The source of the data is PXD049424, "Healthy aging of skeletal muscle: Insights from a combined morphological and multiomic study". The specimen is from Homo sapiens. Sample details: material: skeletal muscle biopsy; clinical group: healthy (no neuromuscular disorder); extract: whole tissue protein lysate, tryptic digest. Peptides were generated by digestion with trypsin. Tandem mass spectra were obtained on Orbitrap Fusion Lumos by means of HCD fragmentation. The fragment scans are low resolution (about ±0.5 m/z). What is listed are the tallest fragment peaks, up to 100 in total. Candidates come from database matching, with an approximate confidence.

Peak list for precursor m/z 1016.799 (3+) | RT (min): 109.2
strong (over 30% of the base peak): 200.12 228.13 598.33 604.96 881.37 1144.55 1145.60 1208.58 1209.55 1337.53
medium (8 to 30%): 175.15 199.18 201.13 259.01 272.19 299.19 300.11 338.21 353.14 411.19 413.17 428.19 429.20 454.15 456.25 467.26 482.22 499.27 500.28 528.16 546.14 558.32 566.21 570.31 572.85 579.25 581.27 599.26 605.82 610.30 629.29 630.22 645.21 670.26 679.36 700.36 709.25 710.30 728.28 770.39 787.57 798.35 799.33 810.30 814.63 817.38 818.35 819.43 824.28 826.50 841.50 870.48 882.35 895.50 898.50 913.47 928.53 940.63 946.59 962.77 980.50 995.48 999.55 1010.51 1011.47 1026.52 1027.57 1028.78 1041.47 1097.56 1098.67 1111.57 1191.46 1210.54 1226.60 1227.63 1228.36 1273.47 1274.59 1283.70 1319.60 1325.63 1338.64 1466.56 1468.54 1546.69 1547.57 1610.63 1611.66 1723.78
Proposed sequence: NLAEAVAEDLAEVLGSEEPTEGDVQC[+57.0215]M[+15.9949]R - high
Molecular formula: C124H202N34O51S2; Monoisotopic mass: 3047.3700 Da; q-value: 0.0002; Taxon: Homo sapiens; Neutral mass: 3047.375 Da; Residues whose order the peaks leave open: N1-L2, A7-E8, G15-S16, C26-M27
Matched peaks: y1 (175.15) | y3 (482.22) | y4 (610.30) | y5 (709.25) | y6 (824.28) | y7 (881.37) | y8 (1010.51) | y9 (1111.57) | y10 (1208.58) | y10(2+) (604.96) | y11 (1337.53) | y12 (1466.56) | y14 (1610.63) | y15 (1723.78) | b2 (228.13) | b3 (299.19) | b4 (428.19) | b5 (499.27) | b6 (598.33) | b8 (798.35) | b9 (913.47) | b10 (1026.52) | b11 (1097.56) | b12 (1226.60) | b13 (1325.63) | y10-NH3 (1191.46) | b4-NH3 (411.19) | b6-NH3 (581.27) | a2 (200.12) | a6 (570.31) | a8 (770.39) | b6 isotope (599.26) | y7 isotope (882.35) | y8 isotope (1011.47) | b10 isotope (1027.57) | b11 isotope (1098.67) | y10 isotope (1209.55) | b12 isotope (1227.63) | y11 isotope (1338.64) | y14 isotope (1611.66)